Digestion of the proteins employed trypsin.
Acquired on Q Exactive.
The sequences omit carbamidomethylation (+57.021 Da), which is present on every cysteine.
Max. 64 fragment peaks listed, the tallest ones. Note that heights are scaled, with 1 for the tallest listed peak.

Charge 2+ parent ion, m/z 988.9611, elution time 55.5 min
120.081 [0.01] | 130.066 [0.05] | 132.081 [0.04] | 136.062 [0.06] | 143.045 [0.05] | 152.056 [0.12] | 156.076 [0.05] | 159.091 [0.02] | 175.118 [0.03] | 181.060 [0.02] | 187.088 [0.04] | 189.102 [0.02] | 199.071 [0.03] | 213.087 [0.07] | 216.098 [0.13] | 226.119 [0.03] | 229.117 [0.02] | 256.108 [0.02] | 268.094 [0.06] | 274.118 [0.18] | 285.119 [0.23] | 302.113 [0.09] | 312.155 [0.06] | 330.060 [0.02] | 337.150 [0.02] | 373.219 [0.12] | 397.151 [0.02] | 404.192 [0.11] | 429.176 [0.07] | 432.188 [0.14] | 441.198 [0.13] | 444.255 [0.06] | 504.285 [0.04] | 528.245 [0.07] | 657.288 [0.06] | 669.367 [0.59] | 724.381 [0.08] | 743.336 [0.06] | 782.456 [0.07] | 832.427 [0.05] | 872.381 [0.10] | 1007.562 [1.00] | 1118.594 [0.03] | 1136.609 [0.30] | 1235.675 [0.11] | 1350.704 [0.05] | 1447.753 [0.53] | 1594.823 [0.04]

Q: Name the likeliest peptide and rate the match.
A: SQS(ph)FPDVEPQLPQAPTR
Posterior probability: 99%

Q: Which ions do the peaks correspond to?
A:
120.081,immonium F
175.118,y1
199.071,b2-NH3
213.087,internal PD
216.098,b2
226.119,internal PQ
229.117,internal VE
285.119,b3-H3PO4
312.155,internal PDV
373.219,y3
432.188,b4-H3PO4
441.198,internal PDVE
444.255,y4
504.285,y9++
669.367,y6
724.381,y13++
743.336,b7-H3PO4
782.456,y7
832.427,y15-H3PO4++
872.381,b8-H3PO4
1007.562,y9
1118.594,y10-H2O
1136.609,y10
1235.675,y11
1350.704,y12
1447.753,y13
1594.823,y14

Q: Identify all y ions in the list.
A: y1, y3, y4, y6, y7, y9, y10, y11, y12, y13 and y14.